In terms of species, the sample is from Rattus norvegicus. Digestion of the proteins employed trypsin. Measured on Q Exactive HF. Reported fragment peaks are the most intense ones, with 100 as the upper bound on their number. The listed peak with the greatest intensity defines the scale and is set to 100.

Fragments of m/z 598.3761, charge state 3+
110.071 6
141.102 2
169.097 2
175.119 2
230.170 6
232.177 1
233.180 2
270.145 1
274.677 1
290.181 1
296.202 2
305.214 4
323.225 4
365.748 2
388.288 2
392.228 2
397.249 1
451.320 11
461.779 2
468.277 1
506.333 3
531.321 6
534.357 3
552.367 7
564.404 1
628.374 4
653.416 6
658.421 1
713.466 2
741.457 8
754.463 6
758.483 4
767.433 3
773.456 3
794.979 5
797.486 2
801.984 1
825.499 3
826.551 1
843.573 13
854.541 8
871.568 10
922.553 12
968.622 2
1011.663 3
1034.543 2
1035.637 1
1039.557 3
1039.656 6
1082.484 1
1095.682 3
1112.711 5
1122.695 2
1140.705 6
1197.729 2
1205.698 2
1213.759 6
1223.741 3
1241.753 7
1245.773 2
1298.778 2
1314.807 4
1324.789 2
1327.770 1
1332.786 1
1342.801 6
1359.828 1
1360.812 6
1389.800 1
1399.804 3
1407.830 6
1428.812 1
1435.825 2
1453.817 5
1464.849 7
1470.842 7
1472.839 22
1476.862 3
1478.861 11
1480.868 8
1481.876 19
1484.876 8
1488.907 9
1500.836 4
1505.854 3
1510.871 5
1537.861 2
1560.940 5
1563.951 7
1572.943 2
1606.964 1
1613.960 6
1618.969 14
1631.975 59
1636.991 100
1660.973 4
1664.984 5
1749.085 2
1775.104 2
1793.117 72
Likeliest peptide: (+304.21)-SRPLLPATTTK(+304.21)
Estimated confidence: firm
Other candidates: -
Mods: a TMTpro tag on the N-terminus and a TMTpro tag on K11
Cleavages seen: 8 of 10
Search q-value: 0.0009
Protein match: Pleckstrin and Sec7 domain containing 3 (Psd3, A0A8I5Y8H6)
Position in protein: 1164-1174
Specificity: one end was not made by the enzyme
Order taken from the database: S1-R2, P3-L4
Matched peaks: prec = 1793.117, a5 = 843.573, y6 = 922.553, y1 = 451.320, b5 = 871.568, b5-NH3 = 854.541, b4-NH3 = 741.457, y2 = 552.367, b9 = 1241.753, a9 = 1213.759, y4 = 754.463, b2-NH3 = 531.321, b8 = 1140.705, b10 = 1342.801, b7 = 1039.656, y3 = 653.416, a8 = 1112.711, cleaved tag = 305.214, a10 = 1314.807, b3-NH3 = 628.374, b4 = 758.483, y5 = 825.499, a7 = 1011.663, y2-H2O = 534.357, b9-H2O = 1223.741, b10-H2O = 1324.789, y9 = 1245.773, b6 = 968.622, b8-H2O = 1122.695, y6²⁺ = 461.779, y7 = 1035.637, b2²⁺ = 274.677